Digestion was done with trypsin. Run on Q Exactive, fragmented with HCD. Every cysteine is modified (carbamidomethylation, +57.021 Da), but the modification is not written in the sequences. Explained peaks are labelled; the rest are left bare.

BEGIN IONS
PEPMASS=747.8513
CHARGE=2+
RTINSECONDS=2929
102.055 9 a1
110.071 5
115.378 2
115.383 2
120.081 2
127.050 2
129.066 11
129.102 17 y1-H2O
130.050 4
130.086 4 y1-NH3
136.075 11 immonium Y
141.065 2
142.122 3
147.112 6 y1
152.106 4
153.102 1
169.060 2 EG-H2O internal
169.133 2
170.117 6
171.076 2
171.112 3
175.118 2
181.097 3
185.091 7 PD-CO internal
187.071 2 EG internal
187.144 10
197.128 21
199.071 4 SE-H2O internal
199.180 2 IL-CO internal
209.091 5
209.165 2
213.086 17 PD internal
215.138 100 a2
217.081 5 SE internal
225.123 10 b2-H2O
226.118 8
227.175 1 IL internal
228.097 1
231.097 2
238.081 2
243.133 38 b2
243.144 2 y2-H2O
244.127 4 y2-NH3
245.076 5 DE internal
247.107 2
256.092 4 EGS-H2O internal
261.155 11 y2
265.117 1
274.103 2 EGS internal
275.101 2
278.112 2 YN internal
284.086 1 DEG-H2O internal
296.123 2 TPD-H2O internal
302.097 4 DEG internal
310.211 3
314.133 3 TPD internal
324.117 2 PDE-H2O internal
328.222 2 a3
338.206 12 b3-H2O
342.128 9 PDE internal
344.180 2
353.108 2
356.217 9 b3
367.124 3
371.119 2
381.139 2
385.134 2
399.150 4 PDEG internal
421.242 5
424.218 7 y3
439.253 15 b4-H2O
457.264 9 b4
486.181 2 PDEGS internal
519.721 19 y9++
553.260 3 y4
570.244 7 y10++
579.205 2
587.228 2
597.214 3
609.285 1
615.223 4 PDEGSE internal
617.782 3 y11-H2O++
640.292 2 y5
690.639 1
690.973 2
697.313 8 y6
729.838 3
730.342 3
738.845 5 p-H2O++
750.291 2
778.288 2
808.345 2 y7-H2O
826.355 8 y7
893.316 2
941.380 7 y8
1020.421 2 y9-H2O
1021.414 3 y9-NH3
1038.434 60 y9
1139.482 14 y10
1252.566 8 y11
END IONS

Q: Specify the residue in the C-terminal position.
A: Residue: lysine (K).

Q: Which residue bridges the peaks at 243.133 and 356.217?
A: The difference is 113.084, which corresponds to leucine or isoleucine (L/I), residue mass 113.084.

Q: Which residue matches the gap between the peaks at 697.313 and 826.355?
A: gap=129.042; residue=glutamate (E); residue mass=129.043

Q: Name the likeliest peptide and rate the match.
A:
  EILTPDEGSEYNK: confident

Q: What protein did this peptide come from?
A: Aconitate hydratase, mitochondrial (bma-aco-2.5, A0A0J9Y9D6), residues 323 to 335.

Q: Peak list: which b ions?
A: b2, b3 and b4.